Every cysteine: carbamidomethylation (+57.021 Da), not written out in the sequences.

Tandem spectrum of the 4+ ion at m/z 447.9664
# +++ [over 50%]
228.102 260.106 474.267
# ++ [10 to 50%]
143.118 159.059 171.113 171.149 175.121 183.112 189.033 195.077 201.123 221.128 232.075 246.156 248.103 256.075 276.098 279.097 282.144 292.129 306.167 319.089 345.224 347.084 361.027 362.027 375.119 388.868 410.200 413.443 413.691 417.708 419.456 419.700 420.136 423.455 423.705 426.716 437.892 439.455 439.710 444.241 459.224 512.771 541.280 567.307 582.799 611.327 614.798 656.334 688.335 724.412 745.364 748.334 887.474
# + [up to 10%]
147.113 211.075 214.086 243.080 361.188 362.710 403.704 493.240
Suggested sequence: NPTTFM(ox)GHYLHEVAR - high
Molecular formula: C79H117N23O23S | Calculated monoisotopic mass: 1787.8413 Da | Backbone bonds with an ion: 12 of 14 | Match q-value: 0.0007 | Species: Mus musculus | Precursor neutral mass: 1787.836 Da | Peptide ends: one end was not made by the enzyme
Fragment ions: 175.121 (y1+), 195.077 (b2-NH3+), 246.156 (y2+), 306.167 (y5++), 345.224 (y3+), 361.188 (y9+++), 362.710 (y6++), 410.200 (y10+++), 419.456 (y14++++), 444.241 (y7++), 459.224 (y11+++), 474.267 (y4+), 512.771 (y8++), 541.280 (y9++), 582.799 (y10-CH4SO++), 611.327 (y5+), 614.798 (y10++), 656.334 (y11-CH4SO++), 688.335 (y11++), 724.412 (y6+), 887.474 (y7+)

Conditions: Sampled organism(s): Mus musculus. Conditions of this sample: genotype: wild type; material: platelet releasate; treatment: thrombin 0.5 U/ml; time: 5 min; sex: male. Digestion protease: trypsin. Recorded with HCD fragmentation (instrument: Q Exactive HF).